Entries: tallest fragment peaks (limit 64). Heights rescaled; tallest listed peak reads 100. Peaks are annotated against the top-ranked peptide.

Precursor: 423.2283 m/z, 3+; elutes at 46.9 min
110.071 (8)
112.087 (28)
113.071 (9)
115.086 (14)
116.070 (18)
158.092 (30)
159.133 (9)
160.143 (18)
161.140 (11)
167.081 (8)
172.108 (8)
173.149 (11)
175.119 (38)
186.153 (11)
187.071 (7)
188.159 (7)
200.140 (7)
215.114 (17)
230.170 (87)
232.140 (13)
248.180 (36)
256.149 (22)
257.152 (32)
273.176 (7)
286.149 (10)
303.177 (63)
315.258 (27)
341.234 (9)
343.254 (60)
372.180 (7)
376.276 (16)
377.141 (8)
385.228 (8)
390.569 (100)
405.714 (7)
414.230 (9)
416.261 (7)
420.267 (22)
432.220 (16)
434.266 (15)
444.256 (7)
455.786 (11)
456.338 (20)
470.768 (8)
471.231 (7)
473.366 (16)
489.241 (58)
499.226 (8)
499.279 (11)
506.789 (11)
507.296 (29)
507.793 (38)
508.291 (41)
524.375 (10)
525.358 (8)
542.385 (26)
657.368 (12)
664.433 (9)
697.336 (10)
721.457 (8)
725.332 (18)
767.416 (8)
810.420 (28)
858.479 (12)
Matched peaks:
- 175.12: y1 +R
- 232.14: y2 +G
- 303.18: y3 +A
- 432.22: y4 +E
- 489.24: y5 +G
- 343.25: b1 +[TMT6plex]-L
- 456.34: b2 +L
- 158.09: y1-NH3
- 215.11: y2-NH3
- 286.15: y3-NH3
- 471.23: y5-H2O
- 414.23: y8-H3PO4^2
- 525.36: b3-H3PO4
- 341.23: b4-H3PO4^2
- 434.27: b6-H3PO4^2
- 315.26: a1
- 390.57: precursor-H3PO4^3
- 112.09: imm(R-NH3)
- 230.17: intact tag
Possible identities:
1. [TMT6plex]-LLS[Phospho]RGEAGR	99%
PTMs: a TMT 6/10/11-plex tag on the N-terminus and phosphorylation on S3 | Chemical formula: C47[13C]4H92N16[15N]O18P | Monoisotopic mass: 1266.6648 Da | Precursor error: -1.4 ppm | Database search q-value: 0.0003

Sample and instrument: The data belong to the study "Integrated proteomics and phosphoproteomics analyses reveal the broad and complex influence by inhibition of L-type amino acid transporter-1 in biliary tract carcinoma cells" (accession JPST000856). The sample is from Homo sapiens. Sample conditions: strain: HuCCT1; material: biliary tract cancer cells; extract: IMAC phosphopeptide enrichment. Protease for the digest: trypsin. The instrument in this experiment was Q Exactive.